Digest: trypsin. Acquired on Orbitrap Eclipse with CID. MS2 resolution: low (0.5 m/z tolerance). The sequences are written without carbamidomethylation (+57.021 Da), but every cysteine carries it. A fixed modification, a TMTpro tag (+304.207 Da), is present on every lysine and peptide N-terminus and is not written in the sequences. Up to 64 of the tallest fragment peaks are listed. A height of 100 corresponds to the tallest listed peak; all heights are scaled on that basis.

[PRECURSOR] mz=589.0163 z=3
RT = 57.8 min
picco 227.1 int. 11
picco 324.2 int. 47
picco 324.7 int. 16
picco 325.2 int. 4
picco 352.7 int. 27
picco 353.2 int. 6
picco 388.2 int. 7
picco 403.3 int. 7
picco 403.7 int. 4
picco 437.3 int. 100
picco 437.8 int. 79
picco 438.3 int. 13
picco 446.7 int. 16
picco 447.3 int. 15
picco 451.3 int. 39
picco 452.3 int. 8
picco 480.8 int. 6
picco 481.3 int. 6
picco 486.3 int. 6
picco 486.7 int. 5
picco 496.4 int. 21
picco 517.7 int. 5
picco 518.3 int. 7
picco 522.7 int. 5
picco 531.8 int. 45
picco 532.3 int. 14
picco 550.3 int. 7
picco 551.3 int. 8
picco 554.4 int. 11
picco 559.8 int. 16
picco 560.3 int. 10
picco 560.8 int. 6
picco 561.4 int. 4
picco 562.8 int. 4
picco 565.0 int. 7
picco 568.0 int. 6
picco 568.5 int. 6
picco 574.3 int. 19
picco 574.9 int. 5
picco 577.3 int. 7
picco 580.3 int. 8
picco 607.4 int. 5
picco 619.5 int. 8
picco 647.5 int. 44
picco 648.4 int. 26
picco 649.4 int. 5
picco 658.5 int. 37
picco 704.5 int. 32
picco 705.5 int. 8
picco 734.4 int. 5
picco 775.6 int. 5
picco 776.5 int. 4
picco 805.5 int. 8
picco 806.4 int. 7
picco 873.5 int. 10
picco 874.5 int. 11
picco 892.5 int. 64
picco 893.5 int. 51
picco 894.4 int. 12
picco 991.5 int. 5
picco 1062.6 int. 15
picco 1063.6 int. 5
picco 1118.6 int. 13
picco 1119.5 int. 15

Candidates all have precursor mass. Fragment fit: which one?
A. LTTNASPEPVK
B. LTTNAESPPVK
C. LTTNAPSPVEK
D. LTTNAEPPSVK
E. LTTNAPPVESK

(A)

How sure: almost certain, 99%
Assigned peaks:
  324.2 y3(2+)
  403.3 b5(2+)
  437.3 y5(2+)
  446.7 b6(2+)
  451.3 y1
  452.3 y1 isotope
  480.8 y6(2+)
  532.3 y2-H2O
  550.3 y2
  559.8 b8(2+)
  647.5 y3
  734.4 b4
  805.5 b5
  873.5 y5
  874.5 b6-H2O
  892.5 b6
  1118.6 b8